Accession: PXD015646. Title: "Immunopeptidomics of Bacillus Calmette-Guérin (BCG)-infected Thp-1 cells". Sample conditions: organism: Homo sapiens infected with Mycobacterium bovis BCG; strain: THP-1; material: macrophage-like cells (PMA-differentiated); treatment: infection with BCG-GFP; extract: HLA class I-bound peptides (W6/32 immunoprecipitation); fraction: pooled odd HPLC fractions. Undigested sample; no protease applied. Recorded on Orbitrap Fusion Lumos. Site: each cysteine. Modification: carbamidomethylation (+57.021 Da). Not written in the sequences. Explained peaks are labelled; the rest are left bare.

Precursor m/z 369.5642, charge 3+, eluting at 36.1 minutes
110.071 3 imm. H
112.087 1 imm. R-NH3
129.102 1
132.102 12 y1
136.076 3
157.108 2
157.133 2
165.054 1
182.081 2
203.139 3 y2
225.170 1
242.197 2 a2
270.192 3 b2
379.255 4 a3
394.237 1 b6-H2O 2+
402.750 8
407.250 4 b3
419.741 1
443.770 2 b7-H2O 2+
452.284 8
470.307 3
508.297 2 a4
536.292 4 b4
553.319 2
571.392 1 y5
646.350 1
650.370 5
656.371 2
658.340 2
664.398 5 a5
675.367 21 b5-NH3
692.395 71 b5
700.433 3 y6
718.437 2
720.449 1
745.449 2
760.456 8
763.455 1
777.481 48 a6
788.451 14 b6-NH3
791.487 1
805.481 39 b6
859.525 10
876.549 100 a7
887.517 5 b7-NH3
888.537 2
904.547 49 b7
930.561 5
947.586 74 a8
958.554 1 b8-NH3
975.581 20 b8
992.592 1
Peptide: RLHERLVAI
P(correct): 0.99
Mods: none; Elemental formula: C49H87N17O12; Theoretical neutral mass: 1105.6720 Da; Mass error: -1.1 ppm